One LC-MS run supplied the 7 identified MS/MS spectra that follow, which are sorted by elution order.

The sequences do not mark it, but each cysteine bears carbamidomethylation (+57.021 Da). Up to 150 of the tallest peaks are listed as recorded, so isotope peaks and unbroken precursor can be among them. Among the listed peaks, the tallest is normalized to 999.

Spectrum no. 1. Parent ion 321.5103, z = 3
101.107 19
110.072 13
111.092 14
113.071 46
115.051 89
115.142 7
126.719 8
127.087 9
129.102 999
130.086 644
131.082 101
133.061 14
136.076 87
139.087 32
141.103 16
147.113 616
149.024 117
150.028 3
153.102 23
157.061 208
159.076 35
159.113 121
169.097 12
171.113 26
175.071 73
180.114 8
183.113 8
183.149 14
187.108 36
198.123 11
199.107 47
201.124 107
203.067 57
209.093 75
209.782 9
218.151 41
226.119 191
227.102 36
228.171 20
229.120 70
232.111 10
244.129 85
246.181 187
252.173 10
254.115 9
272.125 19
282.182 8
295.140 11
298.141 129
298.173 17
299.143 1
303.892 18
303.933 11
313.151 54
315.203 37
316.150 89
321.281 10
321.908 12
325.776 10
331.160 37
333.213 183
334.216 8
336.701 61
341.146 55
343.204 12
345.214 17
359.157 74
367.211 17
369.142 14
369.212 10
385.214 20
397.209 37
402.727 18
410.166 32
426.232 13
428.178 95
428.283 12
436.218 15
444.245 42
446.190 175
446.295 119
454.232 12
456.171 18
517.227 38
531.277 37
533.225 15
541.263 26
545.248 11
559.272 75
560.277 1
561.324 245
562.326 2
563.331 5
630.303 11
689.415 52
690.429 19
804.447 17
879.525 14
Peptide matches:
  ASDKDLSVK | very high, 99%
Assignments: 101.107: immonium K, 129.102: y1-H2O, 130.086: y1-NH3, 131.082: a2, 147.113: y1, 159.076: b2, 228.171: y2-H2O, 246.181: y2, 298.141: DLS-H2O internal, 299.143: DLS-H2O internal+i, 313.151: SDK-H2O internal, 315.203: y3-H2O, 316.150: DLS internal, 331.160: SDK internal, 333.213: y3, 334.216: y3+i, 336.701: y6-NH3^2, 345.214: y6^2, 359.157: DKD internal, 402.727: y7^2, 428.283: y4-H2O, 444.245: KDLS internal, 446.190: SDKD internal, 446.295: y4, 517.227: b5, 561.324: y5, 562.326: y5+i, 630.303: b6, 689.415: y6, 804.447: y7

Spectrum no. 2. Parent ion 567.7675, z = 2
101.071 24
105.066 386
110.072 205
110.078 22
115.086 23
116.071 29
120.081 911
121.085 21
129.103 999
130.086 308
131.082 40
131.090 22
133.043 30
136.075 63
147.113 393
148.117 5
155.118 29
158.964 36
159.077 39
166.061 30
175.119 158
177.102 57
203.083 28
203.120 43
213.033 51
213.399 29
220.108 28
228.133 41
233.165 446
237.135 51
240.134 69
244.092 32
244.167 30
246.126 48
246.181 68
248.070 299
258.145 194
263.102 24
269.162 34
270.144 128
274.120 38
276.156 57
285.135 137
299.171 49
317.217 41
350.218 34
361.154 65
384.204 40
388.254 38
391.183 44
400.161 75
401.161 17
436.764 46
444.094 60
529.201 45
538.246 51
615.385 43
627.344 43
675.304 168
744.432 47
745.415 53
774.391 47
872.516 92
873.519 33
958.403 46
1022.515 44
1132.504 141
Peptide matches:
  SCLVHFDEK | very high, 99%
Assignments: 110.072: immonium H, 120.081: immonium F, 121.085: immonium F+i, 129.103: y1-H2O, 130.086: y1-NH3, 131.090: y1-NH3+i, 133.043: immonium C(cam), 147.113: y1, 148.117: y1+i, 248.070: b2, 258.145: y2-H2O, 276.156: y2, 350.218: LVH internal, 361.154: b3, 384.204: VHF internal, 391.183: y3, 400.161: HFD internal, 401.161: HFD internal+i, 529.201: HFDE internal, 538.246: y4, 675.304: y5
Likely interfering peptide: FIKENLAAVK/2 at m/z 566.84, with 246.181: y2, 317.217: y3, 388.254: y4, 615.385: y6, 872.516: y8

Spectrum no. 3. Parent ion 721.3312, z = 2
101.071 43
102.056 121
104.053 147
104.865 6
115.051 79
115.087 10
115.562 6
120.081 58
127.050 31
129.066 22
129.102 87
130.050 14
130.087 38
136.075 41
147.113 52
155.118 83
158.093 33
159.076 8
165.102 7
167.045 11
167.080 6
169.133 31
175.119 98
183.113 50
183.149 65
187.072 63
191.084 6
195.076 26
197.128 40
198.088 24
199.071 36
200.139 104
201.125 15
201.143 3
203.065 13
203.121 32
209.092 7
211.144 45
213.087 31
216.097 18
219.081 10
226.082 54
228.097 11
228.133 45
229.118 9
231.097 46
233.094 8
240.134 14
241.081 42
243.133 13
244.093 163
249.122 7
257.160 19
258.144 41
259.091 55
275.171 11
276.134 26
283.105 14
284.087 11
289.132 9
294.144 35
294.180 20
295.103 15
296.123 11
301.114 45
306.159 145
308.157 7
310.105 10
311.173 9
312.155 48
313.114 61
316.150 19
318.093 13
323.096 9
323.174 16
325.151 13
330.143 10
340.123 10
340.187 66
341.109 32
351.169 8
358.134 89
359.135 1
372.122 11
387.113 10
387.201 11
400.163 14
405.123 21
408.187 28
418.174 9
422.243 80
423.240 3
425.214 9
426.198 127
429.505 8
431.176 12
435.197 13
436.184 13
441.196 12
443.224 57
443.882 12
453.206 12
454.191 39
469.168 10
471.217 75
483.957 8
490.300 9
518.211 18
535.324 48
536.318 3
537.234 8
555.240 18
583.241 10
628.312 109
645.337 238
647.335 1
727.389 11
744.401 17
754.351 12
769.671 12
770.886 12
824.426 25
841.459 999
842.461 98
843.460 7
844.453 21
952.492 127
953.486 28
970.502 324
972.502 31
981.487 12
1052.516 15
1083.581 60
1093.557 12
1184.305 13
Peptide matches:
  EEMSDSDIIFQK | high, 90%
Assignments: 101.071: immonium Q, 102.056: a1, 104.053: immonium M, 120.081: immonium F, 129.102: y1-H2O, 130.087: y1-NH3, 147.113: y1, 231.097: a2, 241.081: b2-H2O, 257.160: y2-H2O, 258.144: y2-NH3, 259.091: b2, 275.171: y2, 372.122: b3-H2O, 422.243: y3, 535.324: y4, 1052.516: y9
Likely interfering peptide: GGENIEPVPIEMR/2 at m/z 720.86, with 115.051: b2, 175.119: y1, 244.093: b3, 306.159: y2, 358.134: b4, 471.217: b5, 645.337: y5, 841.459: y7, 970.502: y8, 1083.581: y9

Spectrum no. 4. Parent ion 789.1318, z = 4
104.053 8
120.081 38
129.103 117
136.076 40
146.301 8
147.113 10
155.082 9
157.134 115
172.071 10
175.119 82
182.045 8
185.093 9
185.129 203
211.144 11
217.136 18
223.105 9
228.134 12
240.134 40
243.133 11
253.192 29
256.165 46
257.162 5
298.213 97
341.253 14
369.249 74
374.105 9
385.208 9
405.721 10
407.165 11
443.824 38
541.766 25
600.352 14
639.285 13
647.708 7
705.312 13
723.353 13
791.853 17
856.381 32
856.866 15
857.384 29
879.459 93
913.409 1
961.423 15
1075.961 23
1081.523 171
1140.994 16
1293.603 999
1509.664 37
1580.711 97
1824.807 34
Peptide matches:
  LAIALAEKEGADM(ox)LMATDPDSDRFACAVR | high, 85%
Assignments: 104.053: immonium M, 120.081: immonium F, 157.134: a2, 175.119: y1, 185.129: b2, 256.165: AIA internal, 257.162: y2-NH3, 298.213: b3, 341.253: a4, 369.249: b4, 385.208: ALAE internal, 723.353: y6, 856.381: y15^2, 879.459: y7, 1081.523: y9, 1293.603: y11, 1509.664: y13, 1580.711: y14

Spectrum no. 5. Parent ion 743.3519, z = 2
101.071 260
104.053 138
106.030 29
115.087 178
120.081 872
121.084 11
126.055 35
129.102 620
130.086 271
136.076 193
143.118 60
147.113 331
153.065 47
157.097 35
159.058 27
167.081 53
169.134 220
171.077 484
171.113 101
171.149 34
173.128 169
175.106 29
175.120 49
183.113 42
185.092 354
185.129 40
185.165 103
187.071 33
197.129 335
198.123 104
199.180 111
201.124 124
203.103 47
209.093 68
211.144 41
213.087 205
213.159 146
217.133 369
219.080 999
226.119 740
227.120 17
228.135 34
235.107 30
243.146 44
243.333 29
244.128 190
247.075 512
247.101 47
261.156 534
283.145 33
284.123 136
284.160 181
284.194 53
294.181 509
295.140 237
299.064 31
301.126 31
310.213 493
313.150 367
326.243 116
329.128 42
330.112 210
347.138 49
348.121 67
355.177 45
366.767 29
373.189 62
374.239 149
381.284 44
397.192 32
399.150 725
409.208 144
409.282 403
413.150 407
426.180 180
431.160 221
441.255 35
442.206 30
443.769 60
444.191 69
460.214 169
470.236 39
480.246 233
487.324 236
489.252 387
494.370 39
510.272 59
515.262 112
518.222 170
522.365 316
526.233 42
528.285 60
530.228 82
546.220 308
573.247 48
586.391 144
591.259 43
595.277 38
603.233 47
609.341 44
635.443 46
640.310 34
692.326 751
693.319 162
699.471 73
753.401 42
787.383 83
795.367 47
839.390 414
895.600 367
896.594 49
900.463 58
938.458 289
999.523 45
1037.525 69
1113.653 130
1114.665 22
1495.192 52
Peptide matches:
  DMTTVVFPDADFK | very high, 99%
Assignments: 104.053: immonium M, 120.081: immonium F, 121.084: immonium F+i, 129.102: y1-H2O, 130.086: y1-NH3, 147.113: y1, 219.080: a2, 247.075: b2, 284.123: PDA internal, 294.181: y2, 330.112: b3-H2O, 348.121: b3, 399.150: PDAD internal, 409.208: y3, 431.160: b4-H2O, 480.246: y4, 510.272: y9-H2O^2, 530.228: b5-H2O, 546.220: PDADF internal, 595.277: y5, 692.326: y6, 839.390: y7, 938.458: y8, 1037.525: y9
Likely interfering peptide: FPQSMPVIVLINK/2 at m/z 743.43, with 261.156: y2, 373.189: b3, 374.239: y3, 487.324: y4, 586.391: y5, 591.259: b5, 699.471: y6, 787.383: b7, 895.600: y8, 900.463: b8

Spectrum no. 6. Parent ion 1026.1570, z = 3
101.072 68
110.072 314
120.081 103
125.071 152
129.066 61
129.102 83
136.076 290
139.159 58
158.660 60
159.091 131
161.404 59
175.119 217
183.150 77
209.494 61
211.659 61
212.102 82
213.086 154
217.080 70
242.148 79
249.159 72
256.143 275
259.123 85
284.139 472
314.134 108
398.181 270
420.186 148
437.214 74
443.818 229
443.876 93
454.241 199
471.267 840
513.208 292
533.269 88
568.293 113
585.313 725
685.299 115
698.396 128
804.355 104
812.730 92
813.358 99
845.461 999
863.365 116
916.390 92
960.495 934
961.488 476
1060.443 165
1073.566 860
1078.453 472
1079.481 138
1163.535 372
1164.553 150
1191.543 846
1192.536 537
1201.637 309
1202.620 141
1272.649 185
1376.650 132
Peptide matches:
  YIYHGNDGTGLPWNDTAQIDFLNPQAR | high, 90%
Assignments: 101.072: immonium Q, 110.072: immonium H, 120.081: immonium F, 136.076: immonium Y, 159.091: immonium W, 175.119: y1, 212.102: NP internal, 217.080: DT internal, 242.148: QI internal, 249.159: a2, 256.143: PW-CO internal, 284.139: PW internal, 398.181: PWN internal, 454.241: y4-NH3, 471.267: y4, 513.208: PWND internal, 568.293: y5-NH3, 585.313: y5, 685.299: PWNDTA internal, 698.396: y6, 845.461: y7, 863.365: b7, 960.495: y8, 1060.443: b10-H2O, 1073.566: y9, 1078.453: b10, 1191.543: b11, 1201.637: y10, 1272.649: y11

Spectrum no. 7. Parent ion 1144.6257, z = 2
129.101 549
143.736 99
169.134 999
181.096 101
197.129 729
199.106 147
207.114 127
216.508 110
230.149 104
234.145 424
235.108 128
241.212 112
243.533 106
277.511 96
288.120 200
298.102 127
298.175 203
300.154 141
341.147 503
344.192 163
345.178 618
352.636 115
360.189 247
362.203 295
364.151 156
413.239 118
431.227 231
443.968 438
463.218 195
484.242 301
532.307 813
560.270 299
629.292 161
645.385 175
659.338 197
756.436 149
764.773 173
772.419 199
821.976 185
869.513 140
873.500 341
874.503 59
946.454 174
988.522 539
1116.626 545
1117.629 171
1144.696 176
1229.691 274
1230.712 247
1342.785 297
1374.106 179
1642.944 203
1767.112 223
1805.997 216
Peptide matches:
  ADTPVYAEVIIKDVELGIQSK | very high, 99%
Assignments: 129.101: y1-H2O, 169.134: PV-CO internal, 181.096: TP-H2O internal, 197.129: PV internal, 199.106: TP internal, 207.114: YA-CO internal, 234.145: y2, 235.108: YA internal, 288.120: b3, 298.175: TPV internal, 300.154: AEV internal, 344.192: y3-H2O, 345.178: y3-NH3, 360.189: PVY internal, 362.203: y3, 364.151: YAE internal, 413.239: AEVI internal, 431.227: PVYA internal, 463.218: VYAE internal, 484.242: b5, 532.307: y5, 560.270: PVYAE internal, 629.292: b6-H2O, 645.385: y6, 659.338: PVYAEV internal, 756.436: y7-H2O, 873.500: y8, 874.503: y8+i, 946.454: b9, 988.522: y9, 1116.626: y10, 1117.629: y10+i, 1229.691: y11, 1342.785: y12

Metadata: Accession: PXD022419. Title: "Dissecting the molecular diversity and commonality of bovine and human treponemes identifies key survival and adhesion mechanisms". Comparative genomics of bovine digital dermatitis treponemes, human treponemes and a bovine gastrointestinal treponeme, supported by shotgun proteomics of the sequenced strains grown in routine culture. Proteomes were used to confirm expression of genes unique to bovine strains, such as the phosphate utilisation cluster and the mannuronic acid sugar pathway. Sample details: material: cell pellet. Cleavage enzyme: trypsin. Spectrometer: Q Exactive.